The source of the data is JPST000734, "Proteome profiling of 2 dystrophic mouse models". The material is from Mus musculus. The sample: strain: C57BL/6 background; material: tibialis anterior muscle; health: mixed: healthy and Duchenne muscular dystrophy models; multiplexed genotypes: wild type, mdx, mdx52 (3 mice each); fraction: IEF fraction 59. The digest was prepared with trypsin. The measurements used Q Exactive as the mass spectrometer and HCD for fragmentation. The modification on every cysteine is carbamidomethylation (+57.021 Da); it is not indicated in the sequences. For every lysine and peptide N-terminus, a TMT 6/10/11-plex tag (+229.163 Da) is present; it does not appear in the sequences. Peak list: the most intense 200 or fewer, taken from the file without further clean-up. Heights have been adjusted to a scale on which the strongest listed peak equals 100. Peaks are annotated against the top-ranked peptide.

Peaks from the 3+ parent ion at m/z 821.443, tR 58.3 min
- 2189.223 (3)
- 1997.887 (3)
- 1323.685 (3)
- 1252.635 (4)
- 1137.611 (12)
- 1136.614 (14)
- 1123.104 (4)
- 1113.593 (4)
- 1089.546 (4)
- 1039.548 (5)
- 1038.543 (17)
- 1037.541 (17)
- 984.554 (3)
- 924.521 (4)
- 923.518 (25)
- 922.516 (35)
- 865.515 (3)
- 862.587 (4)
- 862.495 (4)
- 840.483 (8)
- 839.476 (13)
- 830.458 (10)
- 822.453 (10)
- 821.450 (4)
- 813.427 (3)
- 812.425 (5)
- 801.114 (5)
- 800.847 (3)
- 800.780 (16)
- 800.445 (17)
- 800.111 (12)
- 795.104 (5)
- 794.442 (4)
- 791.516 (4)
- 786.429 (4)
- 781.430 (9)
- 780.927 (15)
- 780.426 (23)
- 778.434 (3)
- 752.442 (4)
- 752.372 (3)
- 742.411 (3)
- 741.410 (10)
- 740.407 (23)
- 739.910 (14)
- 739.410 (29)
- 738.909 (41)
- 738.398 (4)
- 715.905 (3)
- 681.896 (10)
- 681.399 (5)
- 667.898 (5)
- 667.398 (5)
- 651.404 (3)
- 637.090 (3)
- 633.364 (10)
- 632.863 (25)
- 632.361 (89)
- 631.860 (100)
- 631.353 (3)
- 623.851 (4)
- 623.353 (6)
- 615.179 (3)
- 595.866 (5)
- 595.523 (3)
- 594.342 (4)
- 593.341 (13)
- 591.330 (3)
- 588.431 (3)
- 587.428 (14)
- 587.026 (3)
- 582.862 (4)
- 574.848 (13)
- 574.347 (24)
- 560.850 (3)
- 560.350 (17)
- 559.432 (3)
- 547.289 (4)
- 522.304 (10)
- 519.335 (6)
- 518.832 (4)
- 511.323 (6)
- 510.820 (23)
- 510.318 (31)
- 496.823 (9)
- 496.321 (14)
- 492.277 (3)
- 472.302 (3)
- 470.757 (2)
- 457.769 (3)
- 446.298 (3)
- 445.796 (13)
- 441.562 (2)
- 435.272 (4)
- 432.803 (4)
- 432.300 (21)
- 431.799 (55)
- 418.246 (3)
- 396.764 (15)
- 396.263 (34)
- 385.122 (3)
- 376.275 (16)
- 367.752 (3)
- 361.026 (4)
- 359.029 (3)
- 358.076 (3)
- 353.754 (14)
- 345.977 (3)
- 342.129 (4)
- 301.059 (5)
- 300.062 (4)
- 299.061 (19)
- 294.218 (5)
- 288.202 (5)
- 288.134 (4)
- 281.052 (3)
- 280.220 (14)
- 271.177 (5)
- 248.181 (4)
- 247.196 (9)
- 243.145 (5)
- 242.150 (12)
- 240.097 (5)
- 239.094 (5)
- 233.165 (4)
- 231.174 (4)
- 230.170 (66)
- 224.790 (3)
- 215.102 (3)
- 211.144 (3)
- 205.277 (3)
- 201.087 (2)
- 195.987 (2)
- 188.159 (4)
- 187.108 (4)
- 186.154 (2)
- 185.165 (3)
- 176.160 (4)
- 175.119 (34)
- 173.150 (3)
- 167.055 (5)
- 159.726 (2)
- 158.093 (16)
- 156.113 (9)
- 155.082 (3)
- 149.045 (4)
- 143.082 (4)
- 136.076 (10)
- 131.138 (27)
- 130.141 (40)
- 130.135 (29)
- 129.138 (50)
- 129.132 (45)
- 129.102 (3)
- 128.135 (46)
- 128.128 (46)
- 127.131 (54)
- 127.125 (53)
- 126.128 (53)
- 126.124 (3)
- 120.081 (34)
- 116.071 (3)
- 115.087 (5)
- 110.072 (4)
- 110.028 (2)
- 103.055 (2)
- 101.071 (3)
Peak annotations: 175.119 [y1 +R], 288.202 [y2 +I], 435.272 [y3 +F], 522.304 [y4 +S], 593.341 [y5 +A], 839.476 [y7 +VF], 587.428 [b1 +K], 294.218 [b1(2+)], 367.752 [b2(2+) +F], 791.516 [b3 +G], 396.263 [b3(2+)], 445.796 [b4(2+) +V], 510.318 [b5(2+) +E], 574.347 [b6(2+) +Q], 631.860 [b7(2+) +D], 681.399 [b8(2+) +V], 738.909 [b9(2+) +D], 812.425 [b10(2+) +M[Oxidation]], 158.093 [y1-NH3], 271.177 [y2-NH3], 418.246 [y3-NH3], 922.516 [y8-CH4SO], 1037.541 [y9-CH4SO], 1136.614 [y10-CH4SO], 623.353 [b7-NH3(2+)], 559.432 [a1], 800.111 [precursor-CH4SO(3+)], 187.108 [internal-DV-CO], 215.102 [internal-DV], 101.071 [immonium Q], 120.081 [immonium F], 230.170 [whole tag], 126.124 [tag reporter], 126.128 [tag reporter], 127.125 [tag reporter], 127.131 [tag reporter], 128.128 [tag reporter], 128.135 [tag reporter], 129.132 [tag reporter], 129.138 [tag reporter], 130.135 [tag reporter], 130.141 [tag reporter], 131.138 [tag reporter], 231.174 [whole tag M+1], 396.764 [b3(2+) M+1], 446.298 [b4(2+) M+1], 510.820 [b5(2+) M+1], 511.323 [b5(2+) M+2], 574.848 [b6(2+) M+1], 588.431 [b1 M+1], 594.342 [y5 M+1], 623.851 [b7-NH3(2+) M+1], 632.361 [b7(2+) M+1], 632.863 [b7(2+) M+2], 633.364 [b7(2+) M+3], 739.410 [b9(2+) M+1], 739.910 [b9(2+) M+2], 740.407 [b9(2+) M+3], 800.445 [precursor-CH4SO(3+) M+1], 800.780 [precursor-CH4SO(3+) M+2], 801.114 [precursor-CH4SO(3+) M+3], 840.483 [y7 M+1], 923.518 [y8-CH4SO M+1], 924.521 [y8-CH4SO M+2], 1038.543 [y9-CH4SO M+1], 1039.548 [y9-CH4SO M+2], 1137.611 [y10-CH4SO M+1]
Best match: KFGVEQDVDM[Oxidation]VFASFIR
Probability: 0.99
PTMs: oxidation on M10 | Formula: C107[13C]8H178N24[15N]2O31S | Intensity explained: 70% | Bond coverage: 15 of 16 | Species: Mus musculus | Observed mass: 2461.307 Da